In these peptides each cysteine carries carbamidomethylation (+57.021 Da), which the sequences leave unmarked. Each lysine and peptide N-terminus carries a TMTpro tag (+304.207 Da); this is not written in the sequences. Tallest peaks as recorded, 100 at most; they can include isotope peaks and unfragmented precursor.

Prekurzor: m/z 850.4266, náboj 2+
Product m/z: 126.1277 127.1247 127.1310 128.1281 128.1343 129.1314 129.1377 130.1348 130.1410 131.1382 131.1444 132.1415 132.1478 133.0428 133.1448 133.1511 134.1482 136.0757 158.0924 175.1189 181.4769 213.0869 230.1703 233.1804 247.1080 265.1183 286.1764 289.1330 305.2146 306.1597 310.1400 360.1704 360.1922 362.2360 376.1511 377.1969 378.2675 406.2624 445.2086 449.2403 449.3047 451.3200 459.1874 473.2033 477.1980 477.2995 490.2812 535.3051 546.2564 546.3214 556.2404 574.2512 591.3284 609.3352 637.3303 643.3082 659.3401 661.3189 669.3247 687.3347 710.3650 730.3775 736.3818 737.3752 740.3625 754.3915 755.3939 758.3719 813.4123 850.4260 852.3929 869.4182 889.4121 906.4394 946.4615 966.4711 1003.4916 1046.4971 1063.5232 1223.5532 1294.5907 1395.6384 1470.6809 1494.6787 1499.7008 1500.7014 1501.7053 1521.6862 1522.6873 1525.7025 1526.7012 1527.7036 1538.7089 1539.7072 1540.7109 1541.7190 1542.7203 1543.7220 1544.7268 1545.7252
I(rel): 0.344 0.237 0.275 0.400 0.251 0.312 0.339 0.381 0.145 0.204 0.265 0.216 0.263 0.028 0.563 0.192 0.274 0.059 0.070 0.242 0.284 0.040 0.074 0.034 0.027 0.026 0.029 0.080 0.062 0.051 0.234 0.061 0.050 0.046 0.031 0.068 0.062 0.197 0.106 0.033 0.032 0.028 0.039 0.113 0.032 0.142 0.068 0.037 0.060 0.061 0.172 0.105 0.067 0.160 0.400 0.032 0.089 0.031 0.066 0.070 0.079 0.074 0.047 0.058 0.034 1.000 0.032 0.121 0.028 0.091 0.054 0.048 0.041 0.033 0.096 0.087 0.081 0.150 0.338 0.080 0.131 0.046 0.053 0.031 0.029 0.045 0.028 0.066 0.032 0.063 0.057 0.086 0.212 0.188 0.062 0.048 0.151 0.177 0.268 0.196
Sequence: TACPPDYTLAMR, confident, 99%
Elemental formula: C67[13C]7H119N17[15N]2O22S2 | Theoretical neutral mass: 1698.8394 Da | Intensity explained: 73% | Bonds covered: 11 of 11 | Order not shown by the fragments: none
Peak annotations: y1 175.12, y2 306.16, y3 377.20, y4 490.28, y5 591.33, y6 754.39, y7 869.42, y8 966.47, y9 1063.52, y10 1223.55, y11 1294.59, b1 406.26, b2 477.30, b3 637.33, b6 946.46, y1-NH3 158.09, y2-NH3 289.13, y3-NH3 360.17, y6-H2O 736.38, y7-NH3 852.39, y9-NH3 1046.50, a1 378.27, a2 449.30, a3 609.34, prec^2+ 850.43, internal-PD 213.09, internal-YT-H2O 247.11, internal-YT 265.12, internal-TLA 286.18, internal-PPD 310.14, internal-PDY 376.15, internal-YTLA 449.24, internal-PPDY 473.20, internal-PDYT 477.20, internal-PPDYT 574.25, internal-PDYTLA 661.32, internal-PPDYTL 687.33, C(cam) immonium 133.04, Y immonium 136.08, tag ion 305.21, reporter ion 126.13, reporter ion 127.12, reporter ion 127.13, reporter ion 128.13, reporter ion 128.13, reporter ion 129.13, reporter ion 129.14, reporter ion 130.13, reporter ion 130.14, reporter ion 131.14, reporter ion 131.14, reporter ion 132.14, reporter ion 132.15, reporter ion 133.14, reporter ion 133.15, reporter ion 134.15, y6 13C 755.39

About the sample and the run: Organisms in this study: Homo sapiens and Mus musculus. Sample conditions: run type: fraction series; material: hippocampus; tmt channels: wild type and Crbn knockout mice (4 each); fraction: 7. The sample was digested using trypsin. Fragmentation by HCD; spectra measured on Orbitrap Eclipse.